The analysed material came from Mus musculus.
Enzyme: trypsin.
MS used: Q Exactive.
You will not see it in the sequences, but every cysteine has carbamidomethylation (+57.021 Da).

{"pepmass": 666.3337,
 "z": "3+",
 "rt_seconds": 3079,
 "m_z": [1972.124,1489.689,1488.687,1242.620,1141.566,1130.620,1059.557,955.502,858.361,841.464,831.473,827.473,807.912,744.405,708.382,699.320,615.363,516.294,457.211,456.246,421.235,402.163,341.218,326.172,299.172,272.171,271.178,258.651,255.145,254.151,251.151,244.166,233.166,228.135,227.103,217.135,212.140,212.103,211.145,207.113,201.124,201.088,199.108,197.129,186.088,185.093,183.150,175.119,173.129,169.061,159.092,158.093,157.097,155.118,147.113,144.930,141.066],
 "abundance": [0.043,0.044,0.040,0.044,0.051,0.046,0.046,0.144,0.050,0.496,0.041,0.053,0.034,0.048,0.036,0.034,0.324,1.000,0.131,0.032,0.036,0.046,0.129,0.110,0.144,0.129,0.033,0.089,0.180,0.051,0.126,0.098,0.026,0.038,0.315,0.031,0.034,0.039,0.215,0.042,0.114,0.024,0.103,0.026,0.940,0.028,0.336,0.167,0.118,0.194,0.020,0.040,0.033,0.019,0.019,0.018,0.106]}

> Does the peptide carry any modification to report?
No, none to report.

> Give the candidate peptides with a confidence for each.
ANIPIMDTGENPEVPFPR
Match probability: 99%

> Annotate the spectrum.
158.093 -> a2, 169.061 -> b2-NH3, 175.119 -> y1, 183.150 -> int(IP-CO), 186.088 -> b2, 197.129 -> int(VP), 199.108 -> int(PE-CO), 211.145 -> int(IP), 212.103 -> int(NP), 227.103 -> int(PE), 228.135 -> int(NI), 255.145 -> y2-NH3, 258.651 -> y4++, 271.178 -> a3, 272.171 -> y2, 299.172 -> b3, 326.172 -> int(PEV), 402.163 -> int(TGEN), 421.235 -> y7++, 457.211 -> int(PIMD), 516.294 -> y4, 615.363 -> y5, 744.405 -> y6, 841.464 -> y7, 955.502 -> y8, 1141.566 -> y10, 1242.620 -> y11, 1488.687 -> y13, 1489.689 -> y13 isotope

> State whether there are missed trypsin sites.
The peptide contains none.

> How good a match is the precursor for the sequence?
The calculated m/z comes out at 666.3314, for an error of +3.4 ppm.

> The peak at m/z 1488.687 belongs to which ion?
m/z 1488.687 is identified as y13, representing the last 13 residues (MDTGENPEVPFPR), charge 1+.